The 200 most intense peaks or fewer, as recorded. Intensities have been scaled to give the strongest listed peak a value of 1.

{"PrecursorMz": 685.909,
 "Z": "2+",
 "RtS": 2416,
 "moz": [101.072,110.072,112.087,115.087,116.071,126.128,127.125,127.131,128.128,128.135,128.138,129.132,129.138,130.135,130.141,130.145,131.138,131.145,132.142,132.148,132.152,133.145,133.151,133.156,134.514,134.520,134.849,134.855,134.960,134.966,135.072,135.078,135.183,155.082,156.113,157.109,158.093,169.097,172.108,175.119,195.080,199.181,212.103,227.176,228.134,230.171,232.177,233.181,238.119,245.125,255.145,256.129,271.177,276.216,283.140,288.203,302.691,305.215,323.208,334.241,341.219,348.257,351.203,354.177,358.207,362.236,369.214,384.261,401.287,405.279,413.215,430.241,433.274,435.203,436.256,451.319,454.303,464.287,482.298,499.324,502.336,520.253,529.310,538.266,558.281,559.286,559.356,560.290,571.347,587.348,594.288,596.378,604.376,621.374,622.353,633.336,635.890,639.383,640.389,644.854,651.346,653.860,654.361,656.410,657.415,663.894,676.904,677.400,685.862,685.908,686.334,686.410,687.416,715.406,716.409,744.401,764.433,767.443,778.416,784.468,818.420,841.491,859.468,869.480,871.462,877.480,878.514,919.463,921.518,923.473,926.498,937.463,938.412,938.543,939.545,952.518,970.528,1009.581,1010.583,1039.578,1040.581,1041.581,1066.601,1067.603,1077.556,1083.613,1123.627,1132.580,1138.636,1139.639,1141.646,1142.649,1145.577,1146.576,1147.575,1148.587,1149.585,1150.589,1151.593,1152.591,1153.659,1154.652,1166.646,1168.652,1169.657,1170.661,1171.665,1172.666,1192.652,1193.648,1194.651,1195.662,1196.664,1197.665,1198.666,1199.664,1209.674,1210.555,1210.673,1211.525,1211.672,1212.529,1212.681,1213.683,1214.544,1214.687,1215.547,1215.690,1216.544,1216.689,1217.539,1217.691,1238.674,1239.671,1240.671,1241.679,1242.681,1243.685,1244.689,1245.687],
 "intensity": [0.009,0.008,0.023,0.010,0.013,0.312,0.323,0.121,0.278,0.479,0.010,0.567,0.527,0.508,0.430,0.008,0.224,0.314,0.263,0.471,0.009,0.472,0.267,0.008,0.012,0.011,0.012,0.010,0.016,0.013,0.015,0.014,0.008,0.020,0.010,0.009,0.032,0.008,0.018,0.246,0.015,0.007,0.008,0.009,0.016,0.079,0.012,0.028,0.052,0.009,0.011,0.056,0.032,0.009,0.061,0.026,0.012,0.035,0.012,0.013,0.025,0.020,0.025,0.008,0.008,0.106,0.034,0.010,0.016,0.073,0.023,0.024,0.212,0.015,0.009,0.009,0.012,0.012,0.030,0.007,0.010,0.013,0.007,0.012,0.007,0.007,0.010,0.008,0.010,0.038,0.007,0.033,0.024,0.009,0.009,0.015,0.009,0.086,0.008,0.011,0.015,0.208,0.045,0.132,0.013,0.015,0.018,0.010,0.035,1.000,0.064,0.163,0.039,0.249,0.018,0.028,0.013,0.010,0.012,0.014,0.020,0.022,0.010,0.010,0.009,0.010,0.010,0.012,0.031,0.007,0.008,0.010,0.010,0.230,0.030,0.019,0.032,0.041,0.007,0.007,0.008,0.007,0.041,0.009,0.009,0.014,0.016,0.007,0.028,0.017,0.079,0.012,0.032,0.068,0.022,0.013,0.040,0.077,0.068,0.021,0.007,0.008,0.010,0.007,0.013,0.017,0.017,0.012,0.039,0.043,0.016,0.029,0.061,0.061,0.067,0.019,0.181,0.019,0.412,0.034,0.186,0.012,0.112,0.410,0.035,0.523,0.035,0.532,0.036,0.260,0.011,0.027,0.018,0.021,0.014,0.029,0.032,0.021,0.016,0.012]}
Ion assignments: [(101.072, "imm. Q"), (112.087, "imm. R-NH3"), (126.128, "reporter ion"), (127.125, "reporter ion"), (127.131, "reporter ion"), (128.128, "reporter ion"), (128.135, "reporter ion"), (128.138, "reporter ion"), (129.132, "reporter ion"), (129.138, "reporter ion"), (130.135, "reporter ion"), (130.141, "reporter ion"), (130.145, "reporter ion"), (131.138, "reporter ion"), (131.145, "reporter ion"), (132.142, "reporter ion"), (132.148, "reporter ion"), (132.152, "reporter ion"), (133.145, "reporter ion"), (133.151, "reporter ion"), (133.156, "reporter ion"), (157.109, "y1-H2O"), (158.093, "y1-NH3"), (175.119, "y1"), (238.119, "PGT-H2O internal"), (256.129, "PGT internal"), (271.177, "y2-NH3"), (283.140, "PGQ internal"), (288.203, "y2"), (305.215, "whole tag"), (334.241, "a1"), (354.177, "APGQ internal"), (362.236, "b1"), (369.214, "PGTI internal"), (384.261, "y3-NH3"), (401.287, "y3"), (405.279, "a2"), (433.274, "b2"), (482.298, "PGTIL internal"), (502.336, "y4"), (538.266, "PGQPGT internal"), (559.356, "y5"), (587.348, "b4"), (639.383, "y6-NH3"), (640.389, "y6-NH3 13C"), (656.410, "y6"), (657.415, "y6 13C"), (676.904, "precursor-H2O²⁺"), (677.400, "precursor-H2O²⁺ 13C"), (685.908, "precursor²⁺"), (686.410, "precursor²⁺ 13C"), (687.416, "a5"), (715.406, "b5"), (716.409, "b5 13C"), (767.443, "y7-NH3"), (784.468, "y7"), (841.491, "y8"), (869.480, "b7"), (921.518, "y9-NH3"), (938.543, "y9"), (939.545, "y9 13C"), (952.518, "b8-H2O"), (970.528, "b8"), (1009.581, "y10"), (1010.583, "y10 13C"), (1083.613, "b9")]
First choice: (+304.21)-GAPGQPGTILR
Confidence: 99%
Lower-ranked matches: none close
Elemental formula: C54[13C]7H104N16[15N]2O17
Theoretical neutral mass: 1369.8002 Da
Backbone bonds with an ion: 10 of 10
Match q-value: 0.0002
Protein: Host cell factor 1 (HCFC1, P51610)
Protein's organism: Homo sapiens
Precursor neutral mass: 1369.803 Da

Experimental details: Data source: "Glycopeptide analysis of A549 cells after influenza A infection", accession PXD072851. Sample details: organism: Homo sapiens; influenza A virus; strain: A549; material: cells; fraction: F13. Protease for the digest: trypsin. Fragmentation technique: HCD.